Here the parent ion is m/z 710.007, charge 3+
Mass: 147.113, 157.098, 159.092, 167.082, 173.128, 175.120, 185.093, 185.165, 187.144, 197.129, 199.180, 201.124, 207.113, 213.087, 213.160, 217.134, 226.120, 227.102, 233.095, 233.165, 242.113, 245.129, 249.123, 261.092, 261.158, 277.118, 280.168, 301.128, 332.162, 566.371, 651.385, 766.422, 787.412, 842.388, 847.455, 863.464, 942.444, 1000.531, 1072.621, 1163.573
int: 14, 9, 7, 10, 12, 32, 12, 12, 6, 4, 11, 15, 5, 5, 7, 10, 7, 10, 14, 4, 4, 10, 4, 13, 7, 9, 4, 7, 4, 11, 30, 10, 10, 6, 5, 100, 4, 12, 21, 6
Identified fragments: 175.120: y1+ +R | 651.385: y5+ | 863.464: y7+ +PD | 1000.531: y8+ +H | 842.388: y13++ | 942.444: y15++ +SL | 245.129: b2+ +FP | 332.162: b3+ +S | 217.134: a2+ | 157.098: internal PS-CO | 167.082: internal PS-H2O | 173.128: internal SL-CO | 185.093: internal PS | 201.124: internal SL | 213.087: internal PD | 249.123: internal FE-CO | 277.118: internal FE | 301.128: internal YH
Best candidate: FPSLFEEDYHPDVYTIR
Confidence in the match: confident
Mods: none | Formula: C100H138N22O30 | Backbone bonds with an ion: 7 of 16 | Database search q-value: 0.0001 | Neutral mass: 2126.999 Da | Order not shown by the fragments: F1-P2, F5-Y9, P11-D12, V13-I16

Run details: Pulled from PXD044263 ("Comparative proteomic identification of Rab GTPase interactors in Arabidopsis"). Source species: Arabidopsis thaliana. The sample: strain: Col-0; material: roots; treatment: naphthyl acetic acid; dose: 5 µM; time: 3 days after treatment (17 days growth); medium: 0.3x Murashige and Skoog, 1% sucrose, liquid; extract: anti-GFP co-immunoprecipitation of crosslinked microsomes. Digestion of the proteins employed trypsin. Instrument for these spectra: Q Exactive.